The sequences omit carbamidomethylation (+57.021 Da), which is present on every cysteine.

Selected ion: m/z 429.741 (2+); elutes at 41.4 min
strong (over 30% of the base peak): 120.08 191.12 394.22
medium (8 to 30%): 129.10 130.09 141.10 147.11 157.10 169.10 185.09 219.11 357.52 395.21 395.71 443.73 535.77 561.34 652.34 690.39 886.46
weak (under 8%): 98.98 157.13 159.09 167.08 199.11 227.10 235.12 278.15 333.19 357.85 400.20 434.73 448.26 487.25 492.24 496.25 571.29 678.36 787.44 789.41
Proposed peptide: APELGLMK [0.99]
Molecular formula: C38H67N9O11S | Theoretical neutral mass: 857.4681 Da | Matched intensity: 28% | Backbone bonds with an ion: 6 of 7 | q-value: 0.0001 | Taxon: Synechocystis sp. | Neutral mass: 857.467 Da
Peak assignments: {"394.22": "y7++", "690.39": "y6", "147.11": "y1", "141.10": "a2", "169.10": "b2", "129.10": "y1-H2O", "561.34": "y5", "130.09": "y1-NH3", "448.26": "y4", "787.44": "y7", "278.15": "y2"}

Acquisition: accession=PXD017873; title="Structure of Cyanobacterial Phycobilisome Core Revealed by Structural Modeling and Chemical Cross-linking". Organism of origin: Synechocystis sp. PCC 6803 substr. GT-S. The sample: treatment: BS3 chemical cross-linking. Protease: trypsin. Tandem mass spectra were obtained on Q Exactive HF.